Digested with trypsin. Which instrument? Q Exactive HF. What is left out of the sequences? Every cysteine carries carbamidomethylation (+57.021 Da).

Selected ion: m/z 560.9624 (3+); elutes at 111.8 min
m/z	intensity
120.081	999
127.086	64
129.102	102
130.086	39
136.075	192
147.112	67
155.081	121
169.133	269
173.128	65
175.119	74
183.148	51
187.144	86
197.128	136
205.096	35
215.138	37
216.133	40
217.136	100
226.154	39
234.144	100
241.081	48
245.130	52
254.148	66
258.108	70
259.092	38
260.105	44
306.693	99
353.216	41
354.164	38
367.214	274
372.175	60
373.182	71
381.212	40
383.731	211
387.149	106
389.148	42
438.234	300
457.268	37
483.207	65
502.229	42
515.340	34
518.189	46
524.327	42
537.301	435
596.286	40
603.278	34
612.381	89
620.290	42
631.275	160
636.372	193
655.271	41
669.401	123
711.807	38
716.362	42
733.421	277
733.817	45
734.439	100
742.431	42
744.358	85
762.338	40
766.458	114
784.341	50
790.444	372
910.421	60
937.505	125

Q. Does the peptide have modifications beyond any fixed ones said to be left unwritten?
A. None.

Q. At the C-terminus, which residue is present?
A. Lysine, i.e. K.

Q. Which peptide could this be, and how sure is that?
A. {"LMQEEIFGPVVGFSK": "99%"}

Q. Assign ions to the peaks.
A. y1 (147.112) | y2 (234.144) | y3 (381.212) | y4 (438.234) | y5 (537.301) | y6 (636.372) | y7 (733.421) | y7^2+ (367.214) | y8 (790.444) | y9 (937.505) | b2 (245.130) | b4 (502.229) | b5 (631.275) | b6 (744.358) | y1-H2O (129.102) | y1-NH3 (130.086) | y2-H2O (216.133) | a2 (217.136) | a5 (603.278) | a6 (716.362) | internal GP-CO (127.086) | internal GP (155.081) | internal PV-CO (169.133) | internal PV (197.128) | internal FG (205.096) | internal EE-H2O (241.081) | internal GPV (254.148) | internal QE (258.108) | internal EE (259.092) | internal MQ (260.105) | internal GPVV (353.216) | internal EEI-H2O (354.164) | internal EEI (372.175) | internal QEE (387.149) | internal MQE (389.148) | internal MQEE (518.189) | immonium F (120.081)